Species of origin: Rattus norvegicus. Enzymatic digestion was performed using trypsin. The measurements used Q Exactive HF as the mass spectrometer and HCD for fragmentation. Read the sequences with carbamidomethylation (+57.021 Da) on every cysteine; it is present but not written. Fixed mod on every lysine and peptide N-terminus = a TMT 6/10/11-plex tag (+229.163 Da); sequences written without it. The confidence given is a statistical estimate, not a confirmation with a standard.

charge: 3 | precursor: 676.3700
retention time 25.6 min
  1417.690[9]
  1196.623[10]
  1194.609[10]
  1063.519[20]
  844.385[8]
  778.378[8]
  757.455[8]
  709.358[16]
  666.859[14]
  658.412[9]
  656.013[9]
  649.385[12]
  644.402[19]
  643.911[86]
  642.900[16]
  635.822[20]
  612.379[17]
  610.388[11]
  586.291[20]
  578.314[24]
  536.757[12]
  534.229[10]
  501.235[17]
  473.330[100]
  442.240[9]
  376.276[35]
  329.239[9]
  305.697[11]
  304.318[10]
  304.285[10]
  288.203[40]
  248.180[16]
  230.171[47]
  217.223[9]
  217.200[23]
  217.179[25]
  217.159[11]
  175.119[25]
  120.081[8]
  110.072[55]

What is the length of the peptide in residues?
Its length is 13 residues.

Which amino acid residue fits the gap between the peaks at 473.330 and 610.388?
With a residue mass of 137.059, histidine (H) matches the gap of 137.058.

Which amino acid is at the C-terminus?
The residue is lysine (K).

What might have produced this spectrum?
1. RENPCDAVVFHPK	firm, 99%

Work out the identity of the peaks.
imm(H) = 110.072 | imm(F) = 120.081 | cleaved tag = 230.171 | y(3)++ = 305.697 | y(1)+ = 376.276 | y(2)+ = 473.330 | b(6)++ = 501.235 | b(7)++ = 536.757 | b(8)++ = 586.291 | y(3)+ = 610.388 | b(9)++ = 635.822 | b(10)++ = 709.358 | y(4)+ = 757.455 | b(10)+ = 1417.690

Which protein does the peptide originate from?
Porphobilinogen deaminase (Hmbs, P19356), residues 116 to 128.

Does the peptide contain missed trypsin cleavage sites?
The peptide has 1, after R1.

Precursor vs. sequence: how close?
m/z calculated: 676.3681. Resulting error: +2.8 ppm.